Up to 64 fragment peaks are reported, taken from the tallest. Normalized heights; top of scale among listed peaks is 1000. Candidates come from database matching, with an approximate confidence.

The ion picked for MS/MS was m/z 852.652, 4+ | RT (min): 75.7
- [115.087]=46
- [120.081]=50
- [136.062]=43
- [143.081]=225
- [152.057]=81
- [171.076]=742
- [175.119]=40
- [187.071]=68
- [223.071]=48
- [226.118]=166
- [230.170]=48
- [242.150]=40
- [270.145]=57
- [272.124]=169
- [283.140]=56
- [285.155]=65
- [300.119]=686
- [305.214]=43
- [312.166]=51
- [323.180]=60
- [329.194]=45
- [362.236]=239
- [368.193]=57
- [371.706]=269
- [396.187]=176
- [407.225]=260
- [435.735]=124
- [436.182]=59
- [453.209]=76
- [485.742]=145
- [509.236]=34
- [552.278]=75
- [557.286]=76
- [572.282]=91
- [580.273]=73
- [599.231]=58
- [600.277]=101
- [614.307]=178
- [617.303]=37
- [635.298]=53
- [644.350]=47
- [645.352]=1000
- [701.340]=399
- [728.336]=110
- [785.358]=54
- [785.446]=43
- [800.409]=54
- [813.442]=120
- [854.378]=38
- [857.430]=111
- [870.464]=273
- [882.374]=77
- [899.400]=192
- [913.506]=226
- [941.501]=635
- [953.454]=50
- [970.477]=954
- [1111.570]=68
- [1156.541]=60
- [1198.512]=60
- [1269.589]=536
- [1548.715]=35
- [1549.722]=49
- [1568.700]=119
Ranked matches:
- [TMTpro]-GP[Oxidation]P[Oxidation]GPAGAP[Oxidation]GPQGFQGNP[Oxidation]GEP[Oxidation]GEP[Oxidation]GVSGPMGPR 70%
Measured neutral mass: 3406.579 Da
Assignments: Imm-F 120.08; int. P[Oxidation]G-CO 143.08; int. P[Oxidation]G 171.08; y1 175.12; int. GE 187.07; int. PQ 226.12; int. P[Oxidation]GV 270.15; int. GPQ 283.14; int. P[Oxidation]GE 300.12; whole tag 305.21; y3-NH3 312.17; y3 329.19; b1 362.24; int. P[Oxidation]GPQ 396.19; int. P[Oxidation]GPQG 453.21; y10²⁺ 485.74; int. P[Oxidation]P[Oxidation]GPAG 509.24; y5 557.29; int. P[Oxidation]GEP[Oxidation]GE 599.23; int. P[Oxidation]GPQGF 600.28; y6 614.31; y13²⁺ 635.30; b4 645.35; y7 701.34; y15²⁺ 728.34; a6 785.45; y8 800.41; b6 813.44; y9 857.43; b7 870.46; a8 913.51; b8 941.50; y10-NH3 953.45; y10 970.48; b10 1111.57; y12 1156.54; y13 1269.59; y16 1568.70

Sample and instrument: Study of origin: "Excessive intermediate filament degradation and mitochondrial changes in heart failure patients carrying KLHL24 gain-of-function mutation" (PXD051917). Taxon: Homo sapiens. Peptides were produced with trypsin as the protease. Which instrument and fragmentation? Orbitrap Exploris 480 and HCD.